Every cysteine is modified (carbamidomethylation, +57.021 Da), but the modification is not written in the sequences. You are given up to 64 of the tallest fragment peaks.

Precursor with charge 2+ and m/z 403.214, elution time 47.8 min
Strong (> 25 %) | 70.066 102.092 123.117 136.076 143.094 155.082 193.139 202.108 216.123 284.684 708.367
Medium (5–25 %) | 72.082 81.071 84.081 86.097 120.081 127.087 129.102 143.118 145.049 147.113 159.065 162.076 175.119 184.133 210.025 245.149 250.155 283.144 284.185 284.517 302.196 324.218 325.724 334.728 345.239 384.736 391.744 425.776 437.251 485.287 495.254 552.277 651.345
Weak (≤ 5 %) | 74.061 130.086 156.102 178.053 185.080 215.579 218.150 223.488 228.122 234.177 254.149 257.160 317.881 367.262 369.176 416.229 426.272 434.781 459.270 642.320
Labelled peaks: 175.119 -> y1+ +R | 437.251 -> y3+ +YV | 552.277 -> y4+ +D | 651.345 -> y5+ +V | 708.367 -> y6+ +G | 155.082 -> b2+ +PG | 254.149 -> b3+ +V | 369.176 -> b4+ +D | 257.160 -> y2-NH3+ | 127.087 -> a2+ | 70.066 -> immonium P | 72.082 -> immonium V | 136.076 -> immonium Y
Proposed peptides:
- PGVDYVR | strong
Modifications: none | Calculated monoisotopic mass: 804.4130 Da | Bonds covered: 5 of 6 | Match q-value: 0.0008 | Source protein: Large ribosomal subunit protein uL6 alpha-beta domain-containing protein (Esi_0010_0136, D8LC26) | Species: Ectocarpus siliculosus | Specificity: one end was not made by the enzyme | Residues the ladder does not order: Y5-V6

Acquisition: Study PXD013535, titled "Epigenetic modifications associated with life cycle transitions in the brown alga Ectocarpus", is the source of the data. The sample was obtained from Ectocarpus siliculosus. Sample conditions: strain: Ec32; material: histones from isolated nuclei; extract: acid-extracted histones, SDS-PAGE gel band, protease digest. enzyme=trypsin. Instrument = Q Exactive HF-X; fragmentation = HCD.